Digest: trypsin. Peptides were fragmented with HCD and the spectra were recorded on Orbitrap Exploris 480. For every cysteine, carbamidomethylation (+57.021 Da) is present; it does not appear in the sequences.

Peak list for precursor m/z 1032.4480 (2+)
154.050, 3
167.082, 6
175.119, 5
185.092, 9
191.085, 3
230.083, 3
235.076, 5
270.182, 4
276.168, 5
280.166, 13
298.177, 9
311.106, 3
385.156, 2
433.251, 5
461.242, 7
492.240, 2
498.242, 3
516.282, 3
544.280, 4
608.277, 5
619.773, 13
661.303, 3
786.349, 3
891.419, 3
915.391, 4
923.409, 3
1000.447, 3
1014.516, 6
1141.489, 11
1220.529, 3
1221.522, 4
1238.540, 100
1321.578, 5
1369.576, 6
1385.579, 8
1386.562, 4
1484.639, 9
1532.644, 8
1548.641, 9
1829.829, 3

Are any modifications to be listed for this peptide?
Yes, this peptide carries oxidation on M7.

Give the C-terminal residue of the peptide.
R, arginine.

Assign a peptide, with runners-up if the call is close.
SMPSIYM[Oxidation]PPEEMYSETR
Confidence: confident

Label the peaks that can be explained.
175.12 y1; 276.17 y2; 492.24 y4; 786.35 y6; 915.39 y7; 1141.49 y9; 1238.54 y10; 619.77 y10(2+); 1385.58 y11; 1548.64 y12; 923.41 b8; 1220.53 y10-18; 1221.52 y10-17; 1321.58 y11-64; 1484.64 y12-64; 385.16 b4-18; 498.24 b5-18; 661.30 b6-18; 191.09 a2; 1000.45 parent-64(2+); 167.08 internal PS-18; 185.09 internal PS; 280.17 internal PSI-18; 298.18 internal PSI; 311.11 internal YM[Oxidation]; 461.24 internal PSIY; 608.28 internal PSIYM[Oxidation]